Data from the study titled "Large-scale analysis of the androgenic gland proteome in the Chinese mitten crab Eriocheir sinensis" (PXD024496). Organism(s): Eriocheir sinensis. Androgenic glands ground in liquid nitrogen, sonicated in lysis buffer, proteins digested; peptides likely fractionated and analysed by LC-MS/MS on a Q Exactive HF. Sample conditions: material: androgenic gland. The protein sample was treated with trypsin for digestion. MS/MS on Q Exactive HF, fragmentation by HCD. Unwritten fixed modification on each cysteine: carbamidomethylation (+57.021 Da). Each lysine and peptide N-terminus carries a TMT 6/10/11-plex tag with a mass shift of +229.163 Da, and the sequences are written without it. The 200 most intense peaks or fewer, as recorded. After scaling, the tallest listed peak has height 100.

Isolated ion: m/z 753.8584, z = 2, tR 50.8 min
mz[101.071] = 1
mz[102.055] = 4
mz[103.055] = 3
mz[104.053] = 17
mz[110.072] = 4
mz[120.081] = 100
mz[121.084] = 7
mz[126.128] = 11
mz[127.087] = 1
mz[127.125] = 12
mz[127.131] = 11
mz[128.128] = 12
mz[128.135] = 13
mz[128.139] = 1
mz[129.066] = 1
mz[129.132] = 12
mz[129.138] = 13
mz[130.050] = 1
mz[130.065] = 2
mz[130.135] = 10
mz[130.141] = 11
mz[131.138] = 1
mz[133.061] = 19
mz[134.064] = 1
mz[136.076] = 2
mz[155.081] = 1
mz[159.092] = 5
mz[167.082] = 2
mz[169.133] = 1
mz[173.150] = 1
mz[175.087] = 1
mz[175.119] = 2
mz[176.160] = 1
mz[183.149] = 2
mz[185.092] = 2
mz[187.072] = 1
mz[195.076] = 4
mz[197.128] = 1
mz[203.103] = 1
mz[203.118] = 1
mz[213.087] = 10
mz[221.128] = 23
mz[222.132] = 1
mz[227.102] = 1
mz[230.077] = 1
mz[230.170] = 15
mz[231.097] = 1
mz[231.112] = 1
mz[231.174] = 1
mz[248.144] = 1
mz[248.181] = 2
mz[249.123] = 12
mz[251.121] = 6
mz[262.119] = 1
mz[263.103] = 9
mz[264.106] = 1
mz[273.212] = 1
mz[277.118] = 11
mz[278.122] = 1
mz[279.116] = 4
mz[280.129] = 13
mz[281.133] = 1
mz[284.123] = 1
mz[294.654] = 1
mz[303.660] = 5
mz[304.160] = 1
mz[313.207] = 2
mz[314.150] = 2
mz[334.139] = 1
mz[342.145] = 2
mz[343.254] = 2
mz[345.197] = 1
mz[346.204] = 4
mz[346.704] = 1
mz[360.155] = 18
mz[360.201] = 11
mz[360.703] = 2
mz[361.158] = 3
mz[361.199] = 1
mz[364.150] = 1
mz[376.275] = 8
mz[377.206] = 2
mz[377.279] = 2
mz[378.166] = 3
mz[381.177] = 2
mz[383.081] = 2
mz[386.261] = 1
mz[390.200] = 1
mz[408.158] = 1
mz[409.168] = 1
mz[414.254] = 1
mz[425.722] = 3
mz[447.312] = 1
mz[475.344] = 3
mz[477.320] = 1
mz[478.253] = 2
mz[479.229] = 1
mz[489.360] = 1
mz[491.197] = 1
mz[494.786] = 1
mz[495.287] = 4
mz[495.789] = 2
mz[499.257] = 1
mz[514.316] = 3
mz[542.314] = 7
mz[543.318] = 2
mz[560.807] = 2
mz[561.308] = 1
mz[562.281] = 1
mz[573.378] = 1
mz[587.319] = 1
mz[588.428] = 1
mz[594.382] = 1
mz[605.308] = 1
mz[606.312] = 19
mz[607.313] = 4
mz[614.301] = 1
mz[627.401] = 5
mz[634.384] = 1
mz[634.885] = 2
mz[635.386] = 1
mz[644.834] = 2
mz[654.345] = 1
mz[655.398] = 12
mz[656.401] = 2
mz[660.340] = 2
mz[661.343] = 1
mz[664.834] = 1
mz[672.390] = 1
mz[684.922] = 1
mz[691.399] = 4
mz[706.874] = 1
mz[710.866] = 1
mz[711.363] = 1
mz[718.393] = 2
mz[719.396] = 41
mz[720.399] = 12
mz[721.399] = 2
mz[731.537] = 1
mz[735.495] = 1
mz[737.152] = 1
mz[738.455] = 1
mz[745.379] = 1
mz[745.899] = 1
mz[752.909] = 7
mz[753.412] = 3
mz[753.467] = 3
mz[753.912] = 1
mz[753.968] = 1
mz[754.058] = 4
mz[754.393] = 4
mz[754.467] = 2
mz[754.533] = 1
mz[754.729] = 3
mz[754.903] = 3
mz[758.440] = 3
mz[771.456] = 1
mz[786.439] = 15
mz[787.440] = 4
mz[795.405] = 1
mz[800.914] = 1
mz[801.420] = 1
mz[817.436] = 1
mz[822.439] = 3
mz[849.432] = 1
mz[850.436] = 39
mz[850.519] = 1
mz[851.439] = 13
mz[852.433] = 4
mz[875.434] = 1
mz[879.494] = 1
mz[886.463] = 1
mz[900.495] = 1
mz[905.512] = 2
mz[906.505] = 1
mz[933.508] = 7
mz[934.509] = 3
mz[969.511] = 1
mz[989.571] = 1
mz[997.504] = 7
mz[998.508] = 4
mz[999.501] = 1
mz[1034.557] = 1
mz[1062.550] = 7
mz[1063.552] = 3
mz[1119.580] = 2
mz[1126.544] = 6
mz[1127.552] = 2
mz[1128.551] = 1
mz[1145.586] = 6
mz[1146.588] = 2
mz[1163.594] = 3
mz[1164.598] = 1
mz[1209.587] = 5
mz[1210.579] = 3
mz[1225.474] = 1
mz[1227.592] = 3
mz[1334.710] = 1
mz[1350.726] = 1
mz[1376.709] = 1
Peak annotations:
y1 133.061
y2 280.129
y3 381.177
b1 377.206
b2 478.253
b3 606.312
b4 719.396
b5 850.436
b6 997.504
b7 1126.544
b8 1227.592
y2-H2O 262.119
y2-NH3 263.103
y3-NH3 364.150
b2-CH4SO 414.254
b3-CH4SO 542.314
b4-CH4SO 655.398
b5-CH4SO 786.439
b6-CH4SO 933.508
b7-CH4SO 1062.550
b8-CH4SO 1163.594
b8-H2O 1209.587
a4 691.399
a5 822.439
a6 969.511
int. ET-CO 203.103
int. ET-H2O 213.087
int. TF-CO 221.128
int. ET 231.097
int. TF-H2O 231.112
int. TF 249.123
int. MF-CO 251.121
int. FE 277.118
int. MF 279.116
int. FET-H2O 360.155
int. FET 378.166
int. MFE 408.158
imm. Q 101.071
imm. E 102.055
imm. M 104.053
imm. F 120.081
cleaved tag 230.170
reporter ion 126.128
reporter ion 127.125
reporter ion 127.131
reporter ion 128.128
reporter ion 128.135
reporter ion 128.139
reporter ion 129.132
reporter ion 129.138
reporter ion 130.135
reporter ion 130.141
reporter ion 131.138
imm. F iso1 121.084
y1 iso1 134.064
int. TF-CO iso1 222.132
cleaved tag iso1 231.174
y2-NH3 iso1 264.106
int. FE iso1 278.122
y2 iso1 281.133
int. FET-H2O iso1 361.158
b3-CH4SO iso1 543.318
b3 iso1 607.313
b4-CH4SO iso1 656.401
b4 iso1 720.399
b4 iso2 721.399
b5-CH4SO iso1 787.440
b5 iso1 851.439
b6-CH4SO iso1 934.509
b6 iso1 998.508
b7-CH4SO iso1 1063.552
b7 iso1 1127.552
b7 iso2 1128.551
b8-CH4SO iso1 1164.598
Candidates, best first:
1. M[Oxidation]TQIMFETFN - almost certain, 99%
Modified residues: oxidation on M1
Elemental formula: C64[13C]4H104N13[15N]O20S2
Error: -5.0 ppm
Explained intensity: 75%
Bonds covered: 9 of 9
Observed mass: 1505.702 Da
Peptide ends: one end was not made by the enzyme
Stretches of unproven order: none